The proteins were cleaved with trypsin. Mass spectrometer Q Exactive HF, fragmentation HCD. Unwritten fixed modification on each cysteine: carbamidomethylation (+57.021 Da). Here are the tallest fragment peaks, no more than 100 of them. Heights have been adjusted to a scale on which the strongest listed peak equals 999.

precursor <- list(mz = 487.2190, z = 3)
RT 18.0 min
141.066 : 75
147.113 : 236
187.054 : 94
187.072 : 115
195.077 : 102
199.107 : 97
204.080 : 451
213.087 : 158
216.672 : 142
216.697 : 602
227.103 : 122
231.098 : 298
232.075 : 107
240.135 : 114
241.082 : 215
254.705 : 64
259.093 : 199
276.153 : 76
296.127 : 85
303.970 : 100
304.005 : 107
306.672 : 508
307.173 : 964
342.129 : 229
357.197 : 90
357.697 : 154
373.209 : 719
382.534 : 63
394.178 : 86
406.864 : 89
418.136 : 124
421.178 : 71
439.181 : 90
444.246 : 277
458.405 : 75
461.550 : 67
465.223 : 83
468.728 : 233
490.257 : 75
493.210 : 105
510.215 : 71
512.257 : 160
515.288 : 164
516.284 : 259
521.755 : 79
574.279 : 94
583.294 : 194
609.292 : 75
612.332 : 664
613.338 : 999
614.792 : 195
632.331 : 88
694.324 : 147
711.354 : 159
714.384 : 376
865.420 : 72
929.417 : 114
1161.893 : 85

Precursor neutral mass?
The expression (m/z − 1.00728) × 3 evaluates to 1458.635 Da.

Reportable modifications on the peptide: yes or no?
Yes, as follows: oxidation on M7.

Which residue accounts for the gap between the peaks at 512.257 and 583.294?
The two peaks differ by 71.037; this matches alanine (A), residue mass 71.037.

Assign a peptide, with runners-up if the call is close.
1) CAGEIAM(+15.99)QANNHK (0.99)

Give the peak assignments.
147.113 (y1), 204.080 (a2), 232.075 (b2), 418.136 (b4), 421.178 (y7-17^2), 465.223 (y8^2), 512.257 (y4), 521.755 (y9^2), 583.294 (y5), 614.792 (y11^2), 694.324 (y6-17), 711.354 (y6), 929.417 (y8)

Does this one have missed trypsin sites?
The peptide contains none.

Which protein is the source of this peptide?
Neuroendocrine convertase 1 (PCSK1, Q9GLR1), residues 212 to 224.

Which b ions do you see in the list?
b2 and b4.